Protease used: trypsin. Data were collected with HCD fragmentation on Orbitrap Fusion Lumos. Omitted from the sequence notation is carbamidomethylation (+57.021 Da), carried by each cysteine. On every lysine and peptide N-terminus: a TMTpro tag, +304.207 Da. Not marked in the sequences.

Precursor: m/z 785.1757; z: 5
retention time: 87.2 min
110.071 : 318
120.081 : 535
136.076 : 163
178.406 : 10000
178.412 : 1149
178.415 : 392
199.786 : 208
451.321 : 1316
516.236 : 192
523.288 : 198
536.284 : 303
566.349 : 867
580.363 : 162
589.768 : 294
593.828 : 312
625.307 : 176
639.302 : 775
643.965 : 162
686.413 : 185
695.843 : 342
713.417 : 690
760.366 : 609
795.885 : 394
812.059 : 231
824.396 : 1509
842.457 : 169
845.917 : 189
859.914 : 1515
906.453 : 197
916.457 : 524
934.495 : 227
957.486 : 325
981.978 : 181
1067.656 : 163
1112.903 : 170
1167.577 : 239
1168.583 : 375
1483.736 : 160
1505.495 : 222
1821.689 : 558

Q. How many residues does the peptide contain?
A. Peptide length = 29 residues.

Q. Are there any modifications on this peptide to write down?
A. No modifications to list.

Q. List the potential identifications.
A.
1) DEESHEFVIEAGALMLADNGVCCIDEFDK (confidence 99%)

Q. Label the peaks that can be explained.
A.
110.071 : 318 imm(H)
120.081 : 535 imm(F)
136.076 : 163 none
178.406 : 10000 none
178.412 : 1149 none
178.415 : 392 none
199.786 : 208 none
451.321 : 1316 y1
516.236 : 192 b6++
523.288 : 198 none
536.284 : 303 none
566.349 : 867 y2
580.363 : 162 none
589.768 : 294 b7++
593.828 : 312 none
625.307 : 176 none
639.302 : 775 b8++
643.965 : 162 none
686.413 : 185 none
695.843 : 342 b9++
713.417 : 690 y3
760.366 : 609 b10++
795.885 : 394 b11++
812.059 : 231 none
824.396 : 1509 b12++
842.457 : 169 y4
845.917 : 189 none
859.914 : 1515 b13++
906.453 : 197 none
916.457 : 524 b14++
934.495 : 227 none
957.486 : 325 y5
981.978 : 181 b15++
1067.656 : 163 none
1112.903 : 170 none
1167.577 : 239 none
1168.583 : 375 none
1483.736 : 160 none
1505.495 : 222 none
1821.689 : 558 none

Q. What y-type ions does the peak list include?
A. y1, y2, y3, y4 and y5.

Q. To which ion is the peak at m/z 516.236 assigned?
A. The peak at m/z 516.236 belongs to b6++, i.e. the first 6 residues (DEESHE), charge 2+.

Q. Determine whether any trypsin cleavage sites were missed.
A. None present.

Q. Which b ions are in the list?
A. b6, b7, b8, b9, b10, b11, b12, b13, b14 and b15.